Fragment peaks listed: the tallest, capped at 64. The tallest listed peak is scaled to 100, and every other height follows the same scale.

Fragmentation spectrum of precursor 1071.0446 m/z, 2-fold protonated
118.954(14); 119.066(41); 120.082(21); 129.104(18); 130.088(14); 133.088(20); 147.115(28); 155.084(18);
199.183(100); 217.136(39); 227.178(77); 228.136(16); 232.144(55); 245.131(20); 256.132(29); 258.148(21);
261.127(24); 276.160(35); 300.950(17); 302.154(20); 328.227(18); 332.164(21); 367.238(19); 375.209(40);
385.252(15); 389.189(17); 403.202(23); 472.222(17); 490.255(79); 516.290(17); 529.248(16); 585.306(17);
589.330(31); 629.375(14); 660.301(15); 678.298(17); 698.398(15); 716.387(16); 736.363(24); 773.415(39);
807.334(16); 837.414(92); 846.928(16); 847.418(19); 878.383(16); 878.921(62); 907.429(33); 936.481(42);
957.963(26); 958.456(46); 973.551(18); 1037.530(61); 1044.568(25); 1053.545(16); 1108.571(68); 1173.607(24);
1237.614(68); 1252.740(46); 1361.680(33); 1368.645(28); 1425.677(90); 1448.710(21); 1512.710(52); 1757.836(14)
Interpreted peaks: 199.183 a2; 837.414 y7; 1425.677 y13; 490.255 y4; 227.178 b2; 1108.571 y10; 1237.614 y11; 878.921 y16^2; 1037.530 y9; 1512.710 y14; 936.481 y8; 217.136 int(PF-CO); 773.415 y7-CH4SO; 276.160 y2; 907.429 y17^2; 1361.680 y13-CH4SO; 589.330 y5; 256.132 int(TGP); 147.115 y1; 1368.645 y12; 957.963 y18^2; 1044.568 y10-CH4SO; 1173.607 y11-CH4SO; 736.363 y6; 403.202 int(TGPF); 1448.710 y14-CH4SO; 332.164 int(PFS); 120.082 immonium F; 258.148 y2-H2O; 245.131 int(PF); 302.154 int(GPF); 367.238 b4-H2O; 129.104 y1-H2O; 155.084 int(GP); 328.227 b3; 389.189 int(GPFS); 698.398 b7-H2O; 385.252 b4; 130.088 y1-NH3; 629.375 b6
Peptide call: IITGPFSGMEATVTM(ox)VDVEK (confidence 0.99)
Elemental formula: C93H153N21O32S2 | Precursor mass error: +14.7 ppm | Intensity explained: 73% | Bond coverage: 16 of 19 | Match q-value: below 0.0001 | Measured neutral mass: 2140.075 Da

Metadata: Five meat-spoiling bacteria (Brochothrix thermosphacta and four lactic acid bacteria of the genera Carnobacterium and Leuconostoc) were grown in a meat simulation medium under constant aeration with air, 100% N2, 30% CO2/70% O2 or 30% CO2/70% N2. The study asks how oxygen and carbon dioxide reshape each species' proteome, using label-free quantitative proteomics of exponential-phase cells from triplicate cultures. Recorded for this sample: material: bacterial cells; medium: meat simulation medium; time: exponential growth phase. Proteolytic enzyme: trypsin. How were the spectra acquired? On Q Exactive HF-X, using HCD.